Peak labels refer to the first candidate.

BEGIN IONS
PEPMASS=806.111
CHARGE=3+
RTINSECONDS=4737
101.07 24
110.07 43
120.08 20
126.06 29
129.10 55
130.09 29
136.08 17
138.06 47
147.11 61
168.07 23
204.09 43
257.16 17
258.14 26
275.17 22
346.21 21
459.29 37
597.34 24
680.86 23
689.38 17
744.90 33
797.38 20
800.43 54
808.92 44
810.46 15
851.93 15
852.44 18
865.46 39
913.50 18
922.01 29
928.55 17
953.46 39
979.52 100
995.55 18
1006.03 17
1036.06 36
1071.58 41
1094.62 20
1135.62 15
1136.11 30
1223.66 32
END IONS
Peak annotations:
101.07: immonium Q
110.07: immonium H
129.10: y1-H2O
130.09: y1-NH3
147.11: y1
257.16: y2-H2O
258.14: y2-NH3
275.17: y2
346.21: y3
459.29: y4
597.34: y10^2
680.86: b14^2
744.90: b15^2
800.43: p-NH3^3
808.92: b16^2
810.46: b8
865.46: b17^2
913.50: b18-NH3^2
922.01: b18^2
928.55: y8
979.52: b19^2
995.55: b11
1036.06: b20^2
1071.58: b21^2
1094.62: b12
1135.62: b22^2
1136.11: b22^2 iso1
1223.66: b13
Peptide matches:
  APRMVLAAAGGVEHQQLLDLAQK, probability 0.99
Calculated monoisotopic mass: 2415.3056 Da; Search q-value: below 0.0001; Protein match: Cytochrome b-c1 complex subunit 1, mitochondrial (Uqcrc1, Q9CZ13); Protein's organism: Mus musculus

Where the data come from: Derived from Mus musculus. The sample: strain: C57BL/10J; extract: SDS lysate, MED FASP LysC and trypsin digest. Cleavage enzyme: trypsin. These are HCD spectra acquired on Q Exactive HF.